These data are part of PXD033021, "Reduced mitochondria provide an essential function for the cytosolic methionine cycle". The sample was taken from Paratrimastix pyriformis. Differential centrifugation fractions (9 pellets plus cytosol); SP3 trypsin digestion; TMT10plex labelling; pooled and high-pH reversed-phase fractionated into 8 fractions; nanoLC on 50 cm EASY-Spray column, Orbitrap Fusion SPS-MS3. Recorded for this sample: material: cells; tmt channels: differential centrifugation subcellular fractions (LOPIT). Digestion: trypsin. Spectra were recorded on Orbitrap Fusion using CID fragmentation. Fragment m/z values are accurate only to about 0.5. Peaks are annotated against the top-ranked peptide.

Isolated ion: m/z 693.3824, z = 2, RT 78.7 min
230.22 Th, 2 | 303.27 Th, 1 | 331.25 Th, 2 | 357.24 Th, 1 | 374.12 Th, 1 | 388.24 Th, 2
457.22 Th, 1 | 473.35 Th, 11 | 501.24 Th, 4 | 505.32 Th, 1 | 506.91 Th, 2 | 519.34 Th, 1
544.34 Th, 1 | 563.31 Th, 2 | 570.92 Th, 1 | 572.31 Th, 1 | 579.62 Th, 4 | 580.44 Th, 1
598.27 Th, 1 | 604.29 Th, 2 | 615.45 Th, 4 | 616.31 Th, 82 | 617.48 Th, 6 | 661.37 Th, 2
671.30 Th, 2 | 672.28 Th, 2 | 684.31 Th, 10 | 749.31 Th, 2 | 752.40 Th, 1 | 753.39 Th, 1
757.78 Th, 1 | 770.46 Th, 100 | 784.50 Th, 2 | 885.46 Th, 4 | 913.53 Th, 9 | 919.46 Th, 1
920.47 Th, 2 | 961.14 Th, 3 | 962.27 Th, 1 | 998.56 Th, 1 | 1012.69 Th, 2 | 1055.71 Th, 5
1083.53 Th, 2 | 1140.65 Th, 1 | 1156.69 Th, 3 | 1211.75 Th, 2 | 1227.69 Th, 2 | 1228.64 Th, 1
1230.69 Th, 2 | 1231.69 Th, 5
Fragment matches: y8 (770.46); y9 +D (885.46); b2 +(+229.16)-TG (388.24); b3 +L (501.24); b4 +D (616.31); b7 +PAE (913.53); b9 +VA (1083.53); b11 +GA (1211.75); y5 or a3 (473.35); prec-H2O++ (684.31); b4 isotope (617.48)
Suggested sequence: (+229.16)-TGLDPAEVAGAR
ID confidence: 0.99
Mods: a TMT 6/10/11-plex tag on the N-terminus
Formula: C56[13C]4H101N16[15N]O20
Calculated monoisotopic mass: 1384.7513 Da
Mass error: -0.8 ppm
Share of listed intensity explained: 76%
Order taken from the database: T1-G2, P5-E7, V8-A9, G10-A11